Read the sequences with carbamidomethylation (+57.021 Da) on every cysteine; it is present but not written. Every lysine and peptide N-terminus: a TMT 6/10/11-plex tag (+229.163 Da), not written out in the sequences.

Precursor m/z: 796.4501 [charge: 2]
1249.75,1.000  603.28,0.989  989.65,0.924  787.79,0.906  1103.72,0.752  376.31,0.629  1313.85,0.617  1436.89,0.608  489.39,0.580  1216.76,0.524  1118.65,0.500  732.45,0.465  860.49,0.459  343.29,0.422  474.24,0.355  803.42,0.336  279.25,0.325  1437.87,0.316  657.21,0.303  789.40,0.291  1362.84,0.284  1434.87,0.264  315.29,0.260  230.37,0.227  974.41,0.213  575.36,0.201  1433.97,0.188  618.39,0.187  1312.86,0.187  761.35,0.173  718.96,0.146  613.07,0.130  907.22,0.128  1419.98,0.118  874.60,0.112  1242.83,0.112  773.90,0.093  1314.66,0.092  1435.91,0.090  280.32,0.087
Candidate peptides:
1) IMEWANEIK (prob. 0.99)
Modifications: only the fixed ones | Molecular formula: C67[13C]8H120N14[15N]2O19S | Share of listed intensity explained: 70% | Bonds covered: 8 of 8 | From protein: Pyruvate, phosphate dikinase (PPDK, A0SNX6) | Location: 519-527 | Taxon: Paratrimastix pyriformis | Measured neutral mass: 1590.886 Da | Specificity: one end was not made by the enzyme | Residues whose order the peaks leave open: none
Peaks accounted for:
* 315.29 = a1
* 343.29 = b1
* 376.31 = y1
* 474.24 = b2
* 489.39 = y2
* 575.36 = a3
* 603.28 = b3
* 618.39 = y3
* 732.45 = y4
* 761.35 = a4
* 787.79 = p-H2O(2+)
* 789.40 = b4
* 803.42 = y5
* 860.49 = b5
* 974.41 = b6
* 989.65 = y6
* 1103.72 = b7
* 1118.65 = y7
* 1216.76 = b8
* 1249.75 = y8

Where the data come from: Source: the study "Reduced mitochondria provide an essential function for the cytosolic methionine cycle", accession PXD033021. The sample under study is from Paratrimastix pyriformis. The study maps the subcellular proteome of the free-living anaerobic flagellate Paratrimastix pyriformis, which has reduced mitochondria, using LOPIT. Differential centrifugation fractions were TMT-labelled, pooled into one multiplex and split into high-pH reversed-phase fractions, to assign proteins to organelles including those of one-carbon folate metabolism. Digestion of the proteins employed trypsin. How were the spectra acquired? On Orbitrap Fusion, using CID. Low-resolution MS/MS; allow 0.5 m/z on fragment masses.